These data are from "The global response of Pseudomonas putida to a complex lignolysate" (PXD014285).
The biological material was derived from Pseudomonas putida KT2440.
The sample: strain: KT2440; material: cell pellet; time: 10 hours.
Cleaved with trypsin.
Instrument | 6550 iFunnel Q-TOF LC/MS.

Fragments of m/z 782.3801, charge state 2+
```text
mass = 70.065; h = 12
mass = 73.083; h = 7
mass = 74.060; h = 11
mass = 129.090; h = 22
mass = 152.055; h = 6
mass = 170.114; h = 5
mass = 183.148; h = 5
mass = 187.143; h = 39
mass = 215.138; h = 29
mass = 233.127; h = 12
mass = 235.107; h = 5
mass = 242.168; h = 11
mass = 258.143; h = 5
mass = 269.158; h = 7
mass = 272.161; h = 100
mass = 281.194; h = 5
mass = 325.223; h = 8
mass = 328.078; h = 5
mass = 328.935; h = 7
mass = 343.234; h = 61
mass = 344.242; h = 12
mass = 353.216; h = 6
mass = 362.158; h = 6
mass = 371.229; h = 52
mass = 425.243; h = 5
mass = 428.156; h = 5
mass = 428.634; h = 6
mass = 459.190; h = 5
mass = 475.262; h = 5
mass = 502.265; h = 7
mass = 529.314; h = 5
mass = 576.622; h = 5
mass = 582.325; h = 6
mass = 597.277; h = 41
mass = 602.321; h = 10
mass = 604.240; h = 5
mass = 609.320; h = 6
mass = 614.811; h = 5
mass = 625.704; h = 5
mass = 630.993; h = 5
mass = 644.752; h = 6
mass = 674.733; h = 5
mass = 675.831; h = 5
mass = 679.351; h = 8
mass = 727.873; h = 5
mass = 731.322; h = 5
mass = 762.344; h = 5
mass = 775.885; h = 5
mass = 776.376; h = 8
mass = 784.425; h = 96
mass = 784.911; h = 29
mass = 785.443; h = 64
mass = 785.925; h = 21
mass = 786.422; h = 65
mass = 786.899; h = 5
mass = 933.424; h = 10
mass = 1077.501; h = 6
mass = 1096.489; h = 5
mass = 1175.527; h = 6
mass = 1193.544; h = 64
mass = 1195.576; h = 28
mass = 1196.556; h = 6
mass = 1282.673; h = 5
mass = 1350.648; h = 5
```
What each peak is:
m/z 602.321: y6
m/z 933.424: y9
m/z 1096.489: y10
m/z 1193.544: y11
m/z 597.277: y11(2+)
m/z 215.138: b2
m/z 272.161: b3
m/z 371.229: b4
m/z 1175.527: y11-H2O
m/z 353.216: b4-H2O
m/z 74.060: a1
m/z 187.143: a2
m/z 343.234: a4
m/z 70.065: imm P
Rank 1: TLGVPYTDDDIAGAR (prob. 0.90)
Modifications: none
Molecular formula: C67H106N18O25
Calculated mass: 1562.7577 Da
Precursor mass error: -7.7 ppm
Backbone bonds with an ion: 6 of 14
Organism: Pseudomonas putida
Neutral mass: 1562.746 Da